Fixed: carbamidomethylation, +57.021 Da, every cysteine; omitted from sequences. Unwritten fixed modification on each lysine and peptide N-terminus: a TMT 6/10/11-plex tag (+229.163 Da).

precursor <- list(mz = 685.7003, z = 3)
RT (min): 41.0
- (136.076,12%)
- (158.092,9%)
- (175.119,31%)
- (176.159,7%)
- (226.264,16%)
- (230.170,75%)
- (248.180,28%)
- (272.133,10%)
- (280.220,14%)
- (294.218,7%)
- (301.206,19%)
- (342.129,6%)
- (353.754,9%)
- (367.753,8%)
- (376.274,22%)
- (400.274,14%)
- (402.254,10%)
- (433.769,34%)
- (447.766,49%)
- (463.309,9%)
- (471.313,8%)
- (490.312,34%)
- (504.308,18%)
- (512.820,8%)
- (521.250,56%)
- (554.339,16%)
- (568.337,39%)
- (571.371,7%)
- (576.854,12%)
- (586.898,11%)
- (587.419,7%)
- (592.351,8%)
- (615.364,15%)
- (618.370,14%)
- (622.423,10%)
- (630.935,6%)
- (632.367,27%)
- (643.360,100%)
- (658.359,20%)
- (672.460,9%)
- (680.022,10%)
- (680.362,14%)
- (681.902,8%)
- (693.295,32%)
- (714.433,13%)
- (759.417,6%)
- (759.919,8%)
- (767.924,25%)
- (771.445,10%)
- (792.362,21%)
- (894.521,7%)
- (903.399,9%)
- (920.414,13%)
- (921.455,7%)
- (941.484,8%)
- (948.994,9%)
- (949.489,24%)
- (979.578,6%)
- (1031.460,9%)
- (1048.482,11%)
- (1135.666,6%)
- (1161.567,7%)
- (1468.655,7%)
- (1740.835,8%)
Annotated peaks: 230.170 [intact tag] | 521.250 [y4] | 447.766 [b3++] | 568.337 [b5++] | 693.295 [y6] | 175.119 [y1] | 632.367 [b6++] | 767.924 [b9++] | 792.362 [y7] | 504.308 [b4++] | 680.362 [prec-NH3+++ isotope] | 920.414 [y8] | 1048.482 [y9] | 272.133 [y2-NH3] | 680.022 [prec-NH3+++] | 1031.460 [y9-NH3] | 158.092 [y1-NH3] | 903.399 [y8-NH3] | 681.902 [b7++] | 367.753 [b2++] | 759.919 [b9-NH3++ isotope] | 1161.567 [y10] | 294.218 [b1++] | 894.521 [b3] | 1468.655 [y12] | 759.417 [b9-NH3++] | 1135.666 [b5]
Proposed peptide: KFCIQQVGDMTNR
Confidence in the match: 99%
PTMs: only the fixed ones
Elemental formula: C82[13C]8H149N23[15N]2O25S2
Calculated monoisotopic mass: 2054.0807 Da
Precursor error: -0.8 ppm
Species: Homo sapiens
Observed mass: 2054.079 Da

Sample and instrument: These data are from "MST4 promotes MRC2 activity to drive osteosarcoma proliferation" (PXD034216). Sample from Homo sapiens. Conditions of this sample: strain: SaOS-2; material: osteosarcoma cells; tmt mix: MST4 overexpression and empty vector control, three replicates each. Proteolysis: trypsin. Precursors were fragmented using HCD; instrument: Orbitrap Fusion.